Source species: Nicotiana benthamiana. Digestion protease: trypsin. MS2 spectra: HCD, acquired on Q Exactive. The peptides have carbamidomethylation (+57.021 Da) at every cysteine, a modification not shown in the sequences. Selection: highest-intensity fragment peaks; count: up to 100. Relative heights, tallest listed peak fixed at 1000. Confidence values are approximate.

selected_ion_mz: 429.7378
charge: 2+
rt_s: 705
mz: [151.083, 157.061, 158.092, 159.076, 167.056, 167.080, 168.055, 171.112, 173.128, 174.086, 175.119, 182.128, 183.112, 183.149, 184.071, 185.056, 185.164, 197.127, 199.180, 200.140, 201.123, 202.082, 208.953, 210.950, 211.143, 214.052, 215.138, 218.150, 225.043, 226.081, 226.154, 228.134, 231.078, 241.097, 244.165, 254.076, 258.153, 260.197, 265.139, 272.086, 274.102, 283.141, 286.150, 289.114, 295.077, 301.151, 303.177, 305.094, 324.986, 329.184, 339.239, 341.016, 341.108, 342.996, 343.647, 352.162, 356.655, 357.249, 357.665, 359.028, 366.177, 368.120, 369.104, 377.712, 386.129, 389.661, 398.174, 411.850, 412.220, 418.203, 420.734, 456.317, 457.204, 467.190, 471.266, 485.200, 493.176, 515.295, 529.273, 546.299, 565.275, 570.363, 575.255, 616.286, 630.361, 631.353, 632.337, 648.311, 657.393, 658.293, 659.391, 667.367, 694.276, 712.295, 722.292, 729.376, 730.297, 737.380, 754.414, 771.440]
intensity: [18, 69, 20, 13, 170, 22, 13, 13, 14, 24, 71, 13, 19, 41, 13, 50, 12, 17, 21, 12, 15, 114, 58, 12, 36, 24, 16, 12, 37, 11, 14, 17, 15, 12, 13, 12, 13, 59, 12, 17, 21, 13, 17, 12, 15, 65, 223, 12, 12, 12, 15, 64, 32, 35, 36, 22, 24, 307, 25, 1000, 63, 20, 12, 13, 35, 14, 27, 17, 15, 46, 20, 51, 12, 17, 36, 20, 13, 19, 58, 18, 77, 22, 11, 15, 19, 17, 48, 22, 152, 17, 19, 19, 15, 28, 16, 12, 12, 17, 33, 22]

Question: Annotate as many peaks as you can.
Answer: 260.197 = y2+, 357.249 = y3+, 456.317 = y4+, 570.363 = y5+, 657.393 = y6+, 771.440 = y7+, 202.082 = b2+, 289.114 = b3+, 339.239 = y3-H2O+, 754.414 = y7-NH3+, 377.712 = y7-NH3++, 184.071 = b2-H2O+, 185.056 = b2-NH3+, 272.086 = b3-NH3+, 386.129 = b4-NH3+, 485.200 = b5-NH3+, 174.086 = a2+, 420.734 = parent-H2O++, 283.141 = int. SNV-H2O, 301.151 = int. SNV

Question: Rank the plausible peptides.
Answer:
1. SNSNVPLK [almost certain]

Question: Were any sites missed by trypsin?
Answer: No missed sites.

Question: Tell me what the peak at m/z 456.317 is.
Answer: m/z 456.317 is due to y4+, that is, the last 4 residues (VPLK), charge 1+.

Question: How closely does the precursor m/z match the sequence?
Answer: The calculated value is m/z 429.7376, and the resulting error is +0.4 ppm.